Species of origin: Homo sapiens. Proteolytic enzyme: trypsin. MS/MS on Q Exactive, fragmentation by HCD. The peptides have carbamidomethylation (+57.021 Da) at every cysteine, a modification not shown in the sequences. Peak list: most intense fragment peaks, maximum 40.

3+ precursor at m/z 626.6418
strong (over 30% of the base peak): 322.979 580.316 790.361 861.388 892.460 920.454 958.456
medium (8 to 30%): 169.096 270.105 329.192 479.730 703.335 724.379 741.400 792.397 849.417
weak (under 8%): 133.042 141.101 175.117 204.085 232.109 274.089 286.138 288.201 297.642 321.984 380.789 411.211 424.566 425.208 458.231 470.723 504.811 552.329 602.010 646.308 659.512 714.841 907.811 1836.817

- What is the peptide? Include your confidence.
  RPSPAAPDGAPASGTSEPGR
Posterior probability: 0.99

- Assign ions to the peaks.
  175.117 y1 +R, 329.192 y3 +PG, 458.231 y4 +E, 646.308 y6 +TS, 703.335 y7 +G, 790.361 y8 +S, 861.388 y9 +A, 958.456 y10 +P, 479.730 y10^2+, 580.316 b6, 792.397 b8 +PD, 849.417 b9 +G, 425.208 b9^2+, 920.454 b10 +A, 470.723 y10-18^2+, 892.460 a10, 141.101 int. PA-28, 169.096 int. PA, 270.105 int. PDG

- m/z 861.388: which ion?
  At m/z 861.388: y9, corresponding to the last 9 residues (ASGTSEPGR), charge 1+.

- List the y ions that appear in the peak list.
  y1, y3, y4, y6, y7, y8, y9 and y10.

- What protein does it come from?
  Matrilin-3 (MATN3, O15232), residues 51 to 70.